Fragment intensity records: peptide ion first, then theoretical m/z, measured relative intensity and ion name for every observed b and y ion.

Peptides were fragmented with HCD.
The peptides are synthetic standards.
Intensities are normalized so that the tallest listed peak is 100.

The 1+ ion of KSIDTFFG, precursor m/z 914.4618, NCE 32
216.134 13 b2
223.108 17 y2
329.218 39 b3
370.176 5 y3
444.245 100 b4
545.293 46 b5
692.361 82 b6
699.335 3 y6
839.430 44 b7

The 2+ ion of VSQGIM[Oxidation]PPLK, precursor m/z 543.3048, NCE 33
147.113 15 y1
187.108 11 b2
260.197 5 y2
301.173 1 y5^2+
315.166 1 b3
357.250 10 y3
372.188 2 b4
450.255 3 y8^2+
454.302 100 y4
493.771 2 y9^2+
601.338 24 y5
714.422 7 y6
771.443 59 y7
899.502 9 y8
986.534 12 y9

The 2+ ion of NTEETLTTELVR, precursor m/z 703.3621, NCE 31
175.119 25 y1
216.098 56 b2
274.187 8 y2
345.140 12 b3
387.271 11 y3
474.183 6 b4
516.314 12 y4
575.231 3 b5
617.362 36 y5
646.341 3 y11^2+
718.409 100 y6
831.493 53 y7
932.541 81 y8
1061.584 70 y9
1190.626 57 y10

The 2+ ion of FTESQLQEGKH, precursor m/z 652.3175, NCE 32
156.077 100 y1
249.123 48 b2
284.172 6 y2
341.193 29 y3
356.193 7 y6^2+
378.166 12 b3
463.738 14 y8^2+
465.198 7 b4
470.236 30 y4
528.259 34 y9^2+
578.783 38 y10^2+
593.257 5 b5
598.294 23 y5
706.341 5 b6
711.378 46 y6
839.437 11 y7
926.469 64 y8
1055.512 53 y9
1148.558 5 b10
1156.559 13 y10

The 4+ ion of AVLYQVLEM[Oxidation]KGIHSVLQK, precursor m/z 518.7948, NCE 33
147.113 36 y1
171.113 100 b2
275.171 24 y2
284.197 18 b3
356.211 12 y6^2+
388.255 31 y3
441.264 6 y8^2+
466.931 6 y12^3+
487.324 11 y4
499.953 6 y13^3+
505.311 8 y9^2+
542.640 7 y14^3+
574.356 31 y5
578.829 31 y10^2+
596.994 31 y15^3+
634.689 12 y16^3+
643.350 32 y11^2+
699.892 89 y12^2+
711.415 36 y6
749.427 93 y13^2+
813.456 35 y14^2+
824.499 7 y7
881.520 36 y8
894.987 15 y15^2+
1009.615 11 y9
1156.651 6 y10
1285.693 3 y11
1398.777 1 y12

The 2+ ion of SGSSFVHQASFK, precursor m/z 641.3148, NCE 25
145.061 7 b2
147.113 32 y1
232.093 7 b3
294.181 10 y2
319.125 8 b4
381.213 13 y3
452.250 14 y4
466.193 13 b5
482.256 10 y8^2+
525.772 34 y9^2+
565.262 38 b6
569.288 40 y10^2+
580.309 27 y5
597.799 22 y11^2+
702.321 22 b7
717.368 100 y6
816.436 49 y7
830.379 16 b8
901.416 15 b9
963.505 24 y8
988.448 20 b10
1050.537 15 y9
1135.517 10 b11

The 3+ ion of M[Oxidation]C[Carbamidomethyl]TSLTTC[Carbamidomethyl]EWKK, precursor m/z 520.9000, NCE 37
147.113 59 y1
231.147 3 y3^2+
275.208 53 y2
308.073 65 b2
375.684 23 y5^2+
409.121 23 b3
426.208 30 y6^2+
461.287 63 y3
476.731 27 y7^2+
496.153 32 b4
533.273 12 y8^2+
576.790 7 y9^2+
590.330 40 y4
609.237 8 b5
627.313 8 y10^2+
750.360 100 y5
851.408 84 y6
952.456 63 y7
1065.540 12 y8
1152.572 9 y9

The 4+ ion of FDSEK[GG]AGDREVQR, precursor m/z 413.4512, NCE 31
175.119 9 y1
263.103 13 b2
303.178 2 y2
344.198 13 y5^2+
350.135 3 b3
391.543 1 y9^3+
401.712 3 y6^2+
430.223 56 y7^2+
463.567 4 y11^3+
465.741 100 y8^2+
479.177 2 b4
501.910 1 y12^3+
531.289 3 y4
586.810 15 y9^2+
651.331 9 y10^2+
694.847 2 y11^2+

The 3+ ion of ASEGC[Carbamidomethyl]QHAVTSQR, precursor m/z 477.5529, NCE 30
159.076 19 b2
175.119 11 y1
390.210 11 y3
399.714 11 y7^2+
491.257 37 y4
543.759 5 y9^2+
572.270 100 y10^2+
590.326 29 y5
636.791 55 y11^2+
661.363 35 y6
680.307 57 y12^2+
798.422 24 y7
926.480 3 y8

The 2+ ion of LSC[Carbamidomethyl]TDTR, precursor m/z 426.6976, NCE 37
175.119 13 y1
201.123 4 b2
276.167 100 y2
391.194 5 y3
492.241 14 y4
652.272 19 y5
739.304 27 y6

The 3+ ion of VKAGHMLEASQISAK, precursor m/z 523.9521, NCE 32
147.113 28 y1
218.150 16 y2
228.171 11 b2
247.148 7 b5^2+
299.208 2 b3
305.182 41 y3
312.668 14 b6^2+
317.182 3 y6^2+
369.210 8 b7^2+
418.266 21 y4
433.731 12 b8^2+
469.250 12 b9^2+
473.764 1 y9^2+
493.288 33 b5
512.766 5 b10^2+
539.284 3 y10^2+
546.325 10 y5
576.795 8 b11^2+
607.814 33 y11^2+
624.329 19 b6
633.357 42 y6
636.324 15 y12^2+
671.843 100 y13^2+
676.853 8 b13^2+
704.394 60 y7
735.890 76 y14^2+
737.413 6 b7
833.436 68 y8
866.455 5 b8
937.492 2 b9
946.520 44 y9
1024.524 1 b10
1077.561 24 y10
1152.583 3 b11

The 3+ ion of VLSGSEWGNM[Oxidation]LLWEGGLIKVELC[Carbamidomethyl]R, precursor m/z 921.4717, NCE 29
175.119 28 y1
213.160 78 b2
357.213 11 b4
448.234 22 y3
572.829 22 y10^2+
573.288 11 b6
577.276 39 y4
637.350 28 y11^2+
676.345 44 y5
730.390 78 y12^2+
759.367 11 b7
786.932 22 y13^2+
804.440 50 y6
843.474 17 y14^2+
917.524 39 y7
930.432 11 b9
1002.524 100 y17^2+
1087.629 28 y9
1095.564 67 y18^2+
1144.651 61 y10
1160.085 22 y19^2+
1232.112 17 y21^2+
1273.693 39 y11
1275.628 61 y22^2+
1459.773 44 y12
1572.857 17 y13